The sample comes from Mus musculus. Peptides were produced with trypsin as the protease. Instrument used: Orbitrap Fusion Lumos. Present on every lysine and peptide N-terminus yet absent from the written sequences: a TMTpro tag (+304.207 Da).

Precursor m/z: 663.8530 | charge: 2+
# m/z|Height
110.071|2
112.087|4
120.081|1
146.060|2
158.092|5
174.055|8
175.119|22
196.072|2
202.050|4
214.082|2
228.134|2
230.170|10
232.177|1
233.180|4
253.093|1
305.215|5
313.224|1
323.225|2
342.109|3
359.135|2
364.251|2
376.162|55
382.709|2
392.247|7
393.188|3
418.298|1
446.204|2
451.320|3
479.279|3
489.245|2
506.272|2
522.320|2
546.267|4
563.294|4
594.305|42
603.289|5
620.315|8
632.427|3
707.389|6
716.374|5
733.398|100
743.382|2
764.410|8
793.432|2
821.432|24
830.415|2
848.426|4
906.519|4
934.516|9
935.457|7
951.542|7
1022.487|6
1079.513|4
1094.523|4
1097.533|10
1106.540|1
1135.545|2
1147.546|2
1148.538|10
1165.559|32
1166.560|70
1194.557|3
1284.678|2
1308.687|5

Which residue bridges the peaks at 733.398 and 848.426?
They sit 115.028 apart, and that matches aspartate (D) (residue mass 115.027).

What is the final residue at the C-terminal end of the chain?
Arginine, i.e. R.

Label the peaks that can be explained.
y1: 175.119
y2: 393.188
y3: 506.272
y4: 563.294
y5: 620.315
y6: 733.398
y7: 848.426
y8: 935.457
b1: 392.247
b2: 479.279
b3: 594.305
b4: 707.389
b5: 764.410
b6: 821.432
b7: 934.516
y1-NH3: 158.092
y2-NH3: 376.162
y3-NH3: 489.245
y4-NH3: 546.267
y5-NH3: 603.289
y6-NH3: 716.374
y7-H2O: 830.415
a1: 364.251
a6: 793.432
a7: 906.519
internal-LGG: 228.134
internal-GGLW[Dioxidation]: 446.204
imm(R-NH3): 112.087
intact tag: 305.215

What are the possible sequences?
SSDLGGLW[Dioxidation]R
Confidence in the match: 0.90

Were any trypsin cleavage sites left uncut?
No, none.

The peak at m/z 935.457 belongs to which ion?
What appears at m/z 935.457 is y8, namely the last 8 residues (SDLGGLWR), charge 1+.